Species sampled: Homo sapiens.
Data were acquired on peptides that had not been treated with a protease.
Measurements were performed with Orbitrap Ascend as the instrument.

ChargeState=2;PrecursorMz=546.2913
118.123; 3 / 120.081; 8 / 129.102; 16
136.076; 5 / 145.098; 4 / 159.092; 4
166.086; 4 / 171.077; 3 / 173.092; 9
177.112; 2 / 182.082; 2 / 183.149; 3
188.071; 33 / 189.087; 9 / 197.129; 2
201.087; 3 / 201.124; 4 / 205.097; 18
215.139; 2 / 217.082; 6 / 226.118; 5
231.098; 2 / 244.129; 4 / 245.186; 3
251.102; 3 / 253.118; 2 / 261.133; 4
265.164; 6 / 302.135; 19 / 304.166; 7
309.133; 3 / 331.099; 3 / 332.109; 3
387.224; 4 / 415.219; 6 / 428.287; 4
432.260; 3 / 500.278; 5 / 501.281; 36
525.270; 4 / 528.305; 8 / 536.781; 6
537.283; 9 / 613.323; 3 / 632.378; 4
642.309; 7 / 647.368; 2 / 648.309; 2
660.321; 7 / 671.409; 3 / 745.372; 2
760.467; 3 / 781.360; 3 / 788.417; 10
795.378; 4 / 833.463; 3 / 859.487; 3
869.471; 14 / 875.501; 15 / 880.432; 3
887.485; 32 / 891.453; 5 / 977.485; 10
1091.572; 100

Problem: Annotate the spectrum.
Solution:
y1 +W 205.10
y2 +V 304.17
y3 +K 432.26
y5 +SI 632.38
y6 +K 760.47
y7 +D 875.50
b2 +SE 217.08
b3 +D 332.11
b6 +KSI 660.32
b7 +K 788.42
b8 +V 887.49
b6-H2O 642.31
b8-H2O 869.47
a2 189.09
a8 859.49
precursor-H2O++ 537.28
precursor 1091.57
SIKV internal 428.29
Imm-W 159.09

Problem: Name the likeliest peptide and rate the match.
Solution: SEDKSIKVW [confident, 99%]

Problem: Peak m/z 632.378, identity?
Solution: m/z 632.378 corresponds to y5, i.e. the last 5 residues (SIKVW), charge 1+.

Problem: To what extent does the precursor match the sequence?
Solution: The computed m/z is 546.2902; the error is therefore +2.0 ppm.

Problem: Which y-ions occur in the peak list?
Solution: y1, y2, y3, y5, y6 and y7.